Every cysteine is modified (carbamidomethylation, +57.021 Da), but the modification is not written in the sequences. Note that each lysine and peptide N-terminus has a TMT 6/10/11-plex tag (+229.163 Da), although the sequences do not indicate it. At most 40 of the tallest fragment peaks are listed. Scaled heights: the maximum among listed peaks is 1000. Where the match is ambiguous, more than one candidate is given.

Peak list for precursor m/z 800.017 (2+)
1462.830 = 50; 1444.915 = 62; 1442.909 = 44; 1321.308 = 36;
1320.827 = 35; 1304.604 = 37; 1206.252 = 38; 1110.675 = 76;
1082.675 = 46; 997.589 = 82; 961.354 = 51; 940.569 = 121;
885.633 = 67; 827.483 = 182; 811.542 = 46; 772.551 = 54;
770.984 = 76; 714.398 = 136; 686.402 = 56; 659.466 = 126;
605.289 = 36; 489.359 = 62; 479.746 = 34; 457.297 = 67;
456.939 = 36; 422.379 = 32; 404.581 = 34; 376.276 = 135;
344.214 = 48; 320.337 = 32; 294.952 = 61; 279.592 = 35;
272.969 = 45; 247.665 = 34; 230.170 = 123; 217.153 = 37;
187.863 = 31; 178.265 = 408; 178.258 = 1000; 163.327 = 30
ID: GGIQELIGLIK - 99%
Molecular formula: C68[13C]8H133N15[15N]2O19
Order not fixed by the main ion series: G1-G2, Q4-E5
Annotation: 230.170 [tag ion], 344.214 [b2], 376.276 [y1], 457.297 [b3], 489.359 [y2], 659.466 [y4], 686.402 [a5], 714.398 [b5], 772.551 [y5], 827.483 [b6], 885.633 [y6], 940.569 [b7], 997.589 [b8], 1082.675 [a9], 1110.675 [b9]

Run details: The sample was prepared from Cricetulus griseus. Recorded for this sample: tmt channels: CHO-K1-IgG cells, CHL-YN-IgG cells, lung tissue (triplicates); fraction: 23. The proteins were cleaved with trypsin. Fragment spectra were generated by HCD and measured on Orbitrap Fusion Lumos.